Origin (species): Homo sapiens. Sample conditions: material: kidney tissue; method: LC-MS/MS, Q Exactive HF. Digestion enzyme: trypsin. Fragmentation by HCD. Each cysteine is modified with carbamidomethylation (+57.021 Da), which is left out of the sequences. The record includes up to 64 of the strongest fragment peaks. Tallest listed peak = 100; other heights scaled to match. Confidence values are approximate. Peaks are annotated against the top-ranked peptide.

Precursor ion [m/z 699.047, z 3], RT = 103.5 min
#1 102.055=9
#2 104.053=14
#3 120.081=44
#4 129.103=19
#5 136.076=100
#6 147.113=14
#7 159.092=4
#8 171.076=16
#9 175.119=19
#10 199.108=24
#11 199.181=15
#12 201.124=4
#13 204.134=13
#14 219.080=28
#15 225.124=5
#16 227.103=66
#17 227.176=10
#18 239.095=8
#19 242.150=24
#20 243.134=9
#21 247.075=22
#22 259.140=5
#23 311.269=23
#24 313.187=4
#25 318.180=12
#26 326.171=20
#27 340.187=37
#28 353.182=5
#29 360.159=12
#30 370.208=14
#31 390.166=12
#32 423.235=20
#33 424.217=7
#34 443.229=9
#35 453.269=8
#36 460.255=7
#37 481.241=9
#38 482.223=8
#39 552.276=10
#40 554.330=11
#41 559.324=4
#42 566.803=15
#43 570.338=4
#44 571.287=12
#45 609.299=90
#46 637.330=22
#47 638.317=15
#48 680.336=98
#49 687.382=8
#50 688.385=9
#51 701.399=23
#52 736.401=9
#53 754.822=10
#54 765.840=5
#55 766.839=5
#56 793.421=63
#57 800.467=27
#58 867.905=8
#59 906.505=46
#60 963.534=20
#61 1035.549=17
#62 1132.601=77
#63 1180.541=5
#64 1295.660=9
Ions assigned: 175.119 y1, 423.235 y3, 552.276 y4, 609.299 y5, 680.336 y6, 793.421 y7, 906.505 y8, 1035.549 y9, 1132.601 y10, 566.803 y10++, 1295.660 y11, 242.150 b2, 370.208 b3, 554.330 b5, 701.399 b6, 800.467 b7, 963.534 b8, 259.140 y2-NH3, 225.124 b2-NH3, 353.182 b3-NH3, 199.108 internal-PE-CO, 199.181 internal-LL-CO, 227.103 internal-PE, 227.176 internal-LL, 243.134 internal-EL, 313.187 internal-QLA, 318.180 internal-AFV, 340.187 internal-PEL, 390.166 internal-YPE, 453.269 internal-PELL, 460.255 internal-QLAF, 481.241 internal-AFVY, 102.055 imm(E), 120.081 imm(F), 136.076 imm(Y)
Putative peptide: IQQLAFVYPELLAGEFTR [high, 99%]
Mods: none
Matched intensity: 74%
Bond coverage: 14 of 17
Protein: Protein phosphatase 1M (PPM1M, Q96MI6)
Position in protein: 262-279
Taxon: Homo sapiens
Neutral mass: 2094.119 Da